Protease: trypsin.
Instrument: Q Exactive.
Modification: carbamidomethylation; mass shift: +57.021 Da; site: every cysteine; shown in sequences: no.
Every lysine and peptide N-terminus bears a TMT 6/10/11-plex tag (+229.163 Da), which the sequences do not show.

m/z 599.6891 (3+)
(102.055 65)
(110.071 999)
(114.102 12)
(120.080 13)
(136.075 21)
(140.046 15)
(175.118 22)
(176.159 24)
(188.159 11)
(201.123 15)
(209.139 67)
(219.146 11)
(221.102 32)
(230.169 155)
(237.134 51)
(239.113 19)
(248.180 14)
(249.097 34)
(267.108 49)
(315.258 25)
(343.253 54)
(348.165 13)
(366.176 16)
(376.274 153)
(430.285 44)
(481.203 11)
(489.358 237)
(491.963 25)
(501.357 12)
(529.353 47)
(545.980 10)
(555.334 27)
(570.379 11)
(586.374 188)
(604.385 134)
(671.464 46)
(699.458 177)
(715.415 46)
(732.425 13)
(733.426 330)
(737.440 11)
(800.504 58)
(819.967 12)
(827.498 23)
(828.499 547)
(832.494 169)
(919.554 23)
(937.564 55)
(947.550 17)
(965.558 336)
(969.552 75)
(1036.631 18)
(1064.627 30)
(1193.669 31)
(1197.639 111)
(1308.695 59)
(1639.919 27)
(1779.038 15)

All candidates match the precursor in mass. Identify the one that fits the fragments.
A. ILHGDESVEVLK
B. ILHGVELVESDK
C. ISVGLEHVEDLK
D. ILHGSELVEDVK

C

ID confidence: 99%
Marked peaks:
102.055,imm. E
110.071,imm. H
209.139,internal-HV-CO
230.169,whole tag
237.134,internal-HV
239.113,internal-EH-CO
249.097,internal-EH-H2O
267.108,internal-EH
315.258,a1
343.253,b1
348.165,internal-EHV-H2O
366.176,internal-EHV
376.274,y1
430.285,b2
481.203,internal-HVED
489.358,y2
501.357,a3
529.353,b3
586.374,b4
604.385,y3
671.464,a5
699.458,b5
715.415,y4-H2O
733.426,y4
800.504,a6
828.499,b6
832.494,y5
937.564,a7
947.550,b7-H2O
965.558,b7
969.552,y6
1036.631,a8
1064.627,b8
1193.669,b9
1308.695,b10